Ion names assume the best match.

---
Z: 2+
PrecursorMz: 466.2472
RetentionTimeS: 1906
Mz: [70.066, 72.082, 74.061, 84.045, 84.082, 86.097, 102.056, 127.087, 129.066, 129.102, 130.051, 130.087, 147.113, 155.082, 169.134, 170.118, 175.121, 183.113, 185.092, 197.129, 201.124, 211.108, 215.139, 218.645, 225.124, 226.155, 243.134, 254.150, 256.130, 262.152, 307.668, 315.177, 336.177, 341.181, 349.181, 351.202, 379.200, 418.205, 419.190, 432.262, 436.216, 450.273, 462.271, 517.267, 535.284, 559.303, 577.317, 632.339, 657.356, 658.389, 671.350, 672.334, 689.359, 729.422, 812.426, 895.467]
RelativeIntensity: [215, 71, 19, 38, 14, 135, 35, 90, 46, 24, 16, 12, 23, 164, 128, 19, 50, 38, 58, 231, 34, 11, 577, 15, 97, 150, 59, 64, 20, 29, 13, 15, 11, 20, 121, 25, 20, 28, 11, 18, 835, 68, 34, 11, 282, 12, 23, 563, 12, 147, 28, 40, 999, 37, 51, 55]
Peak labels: immonium P = 70.066; immonium V = 72.082; immonium E-18 = 84.045; immonium L/I = 86.097; a1 = 102.056; internal-GP-28 = 127.087; internal-GP = 155.082; internal-PV-28 = 169.134; y1 = 175.121; internal-PV = 197.129; a2 = 215.139; b2-18 = 225.124; b2 = 243.134; internal-GPV = 254.150; y2 = 262.152; y6-18^2 = 307.668; y7-18^2 = 336.177; internal-GPVS = 341.181; y3 = 349.181; b4-18 = 379.200; y4-18 = 418.205; y4-17 = 419.190; y4 = 436.216; y5 = 535.284; y6 = 632.339; y7-18 = 671.350; y7-17 = 672.334; y7 = 689.359
Peptide: EIGPVSSSR - very high, 99%
Chemical formula: C38H66N12O15; Error: +3.0 ppm; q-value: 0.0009; Source protein: Elongator complex protein 4 (ELP4, Q96EB1); Measured neutral mass: 930.480 Da; Stretches of unproven order: E1-I2

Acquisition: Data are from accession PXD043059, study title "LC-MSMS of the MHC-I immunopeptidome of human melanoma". The biological source of the sample is Homo sapiens. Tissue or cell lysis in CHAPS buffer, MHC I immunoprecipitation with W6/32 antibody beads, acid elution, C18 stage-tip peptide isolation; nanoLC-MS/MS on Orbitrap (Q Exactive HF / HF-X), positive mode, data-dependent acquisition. Sample conditions: extract: MHC class I immunoprecipitated peptides. Protease digestion: not performed.